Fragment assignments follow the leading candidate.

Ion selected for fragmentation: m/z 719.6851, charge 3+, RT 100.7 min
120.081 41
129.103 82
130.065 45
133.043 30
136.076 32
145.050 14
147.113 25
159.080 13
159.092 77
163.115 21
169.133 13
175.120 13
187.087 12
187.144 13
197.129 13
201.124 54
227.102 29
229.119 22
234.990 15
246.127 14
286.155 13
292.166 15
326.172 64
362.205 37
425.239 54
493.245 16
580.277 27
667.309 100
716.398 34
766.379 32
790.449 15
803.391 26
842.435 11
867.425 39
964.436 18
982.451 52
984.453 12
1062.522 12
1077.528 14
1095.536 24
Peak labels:
y7: 667.309
y1-H2O: 129.103
imm W: 159.092
int PEV: 326.172
int TV: 201.124
int PEVV: 425.239
y10: 982.451
y9: 867.425
y4: 362.205
b6: 716.398
imm Y: 136.076
y8: 766.379
imm C(cam): 133.043
int PE: 227.102
y6: 580.277
y1: 147.113
y11: 1095.536
int EV: 229.119
y10-H2O: 964.436
y5: 493.245
b2: 292.166
y11-H2O: 1077.528
int VW: 286.155
Top candidate: KYPEVVWC[Carbamidomethyl]LDTVSSMGGTK
Estimated confidence: 99%
Modifications: carbamidomethylation on C8; Formula: C95H149N23O30S2; Theoretical neutral mass: 2156.0282 Da; Precursor mass error: +2.4 ppm; Intensity explained: 75%; Bond coverage: 11 of 18; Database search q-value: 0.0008; Neutral mass: 2156.033 Da

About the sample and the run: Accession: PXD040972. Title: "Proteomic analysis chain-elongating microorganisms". Sample conditions: organism: Clostridium kluyveri-dominated enrichment culture; material: cell pellet; medium: mineral medium. For digestion, trypsin was used. Recorded with HCD fragmentation (instrument: Q Exactive).